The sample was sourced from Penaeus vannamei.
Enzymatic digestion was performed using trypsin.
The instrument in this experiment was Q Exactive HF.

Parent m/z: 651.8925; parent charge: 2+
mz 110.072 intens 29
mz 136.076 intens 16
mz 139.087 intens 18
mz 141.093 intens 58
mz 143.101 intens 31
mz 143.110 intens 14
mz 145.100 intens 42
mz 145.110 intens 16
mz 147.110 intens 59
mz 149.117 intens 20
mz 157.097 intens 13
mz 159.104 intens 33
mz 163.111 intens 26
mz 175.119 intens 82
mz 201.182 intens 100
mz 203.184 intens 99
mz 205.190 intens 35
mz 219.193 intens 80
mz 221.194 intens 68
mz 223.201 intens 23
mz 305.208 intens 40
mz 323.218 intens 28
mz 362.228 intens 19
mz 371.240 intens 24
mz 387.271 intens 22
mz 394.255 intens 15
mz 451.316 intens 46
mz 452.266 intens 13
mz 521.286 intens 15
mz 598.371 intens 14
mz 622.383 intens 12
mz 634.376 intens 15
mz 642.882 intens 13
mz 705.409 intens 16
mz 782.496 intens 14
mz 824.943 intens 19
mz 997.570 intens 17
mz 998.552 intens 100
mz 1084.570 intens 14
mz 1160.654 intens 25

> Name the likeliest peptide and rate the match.
[+304.2054]-SEIAPVNLR
Confidence in the match: 0.95

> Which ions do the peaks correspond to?
y1 (175.119); b2 (521.286); y5 (598.371); b3 (634.376); p-H2O++ (642.882); b4 (705.409); y7 (782.496); b7-H2O (997.570); b7-NH3 (998.552)

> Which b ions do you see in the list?
b2, b3 and b4.